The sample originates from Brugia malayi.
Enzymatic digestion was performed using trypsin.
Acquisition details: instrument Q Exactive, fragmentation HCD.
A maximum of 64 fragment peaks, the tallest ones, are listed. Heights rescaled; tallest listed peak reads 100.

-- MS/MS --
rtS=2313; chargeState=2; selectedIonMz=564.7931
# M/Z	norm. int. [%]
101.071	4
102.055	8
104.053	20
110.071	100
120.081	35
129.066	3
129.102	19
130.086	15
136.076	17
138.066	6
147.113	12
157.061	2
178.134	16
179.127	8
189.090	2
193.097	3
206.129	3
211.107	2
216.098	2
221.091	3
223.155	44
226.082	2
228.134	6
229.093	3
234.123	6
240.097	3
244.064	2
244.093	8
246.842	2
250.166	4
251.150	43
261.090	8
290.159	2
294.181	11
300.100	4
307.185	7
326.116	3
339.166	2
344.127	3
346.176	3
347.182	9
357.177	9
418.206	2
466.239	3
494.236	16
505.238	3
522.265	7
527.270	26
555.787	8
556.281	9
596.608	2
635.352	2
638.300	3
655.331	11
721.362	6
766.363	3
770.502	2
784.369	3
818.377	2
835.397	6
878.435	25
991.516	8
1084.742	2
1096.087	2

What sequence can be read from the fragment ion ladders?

The uncharged mass of the precursor at m/z 564.7931 (2+) is 1127.572 Da.

Here is the y series, read from the C-terminus and starting from water plus a proton (19.018):
y1 147.113: +128.095 = K
y2 294.181: +147.068 = F
y4 522.265: +228.084 = a gap that may be M + P, or N + N (this step gives no order)
y5 635.352: +113.087 = L/I
y7 878.435: +243.083 = a gap that may be D + Q, or E + N, or G + W (this step gives no order)
y8 991.516: +113.081 = L/I
From the last y ion up to MH+: 137.06 = H

Reading from the N-terminal end, the b series starts at a proton (1.007):
b2 251.150: +250.143 = a gap that may be H + L/I (this step gives no order)
b4 494.236: +243.086 = a gap that may be D + Q, or E + N, or G + W (this step gives no order)
b6 721.362: +227.126 = a gap that may be A + R, or L/I + N, or Q + V (this step gives no order)
b7 835.397: +114.035 = N
From the last b ion to the whole peptide (MH+, less water): 275.17 = a gap that may be F + K (this step gives no order)

b 721.362 plus y 522.265 differs from the neutral mass plus two protons by 114.04 = N

That gives HL<243.086>LNNFK; these steps do not settle the rest. Leu and Ile weigh the same, so both are written L.

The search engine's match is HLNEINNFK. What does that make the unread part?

243.086: NE, 243.086 by calculation
Peptide mass: 1127.572 Da (calculated).

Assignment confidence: 99%
Assignments: 147.113 y1 | 294.181 y2 | 522.265 y4 | 635.352 y5 | 878.435 y7 | 991.516 y8 | 251.150 b2 | 494.236 b4 | 721.362 b6 | 835.397 b7 | 418.206 b7 2+ | 129.102 y1-H2O | 130.086 y1-NH3 | 505.238 y4-NH3 | 347.182 b3-H2O | 818.377 b7-NH3 | 223.155 a2 | 466.239 a4 | 555.787 parent-H2O 2+ | 556.281 parent-NH3 2+ | 216.098 NE-CO internal | 226.082 NE-H2O internal | 228.134 LN internal | 229.093 NN internal | 244.093 NE internal | 339.166 LNE-H2O internal | 357.177 LNE internal | 102.055 imm E | 110.071 imm H | 120.081 imm F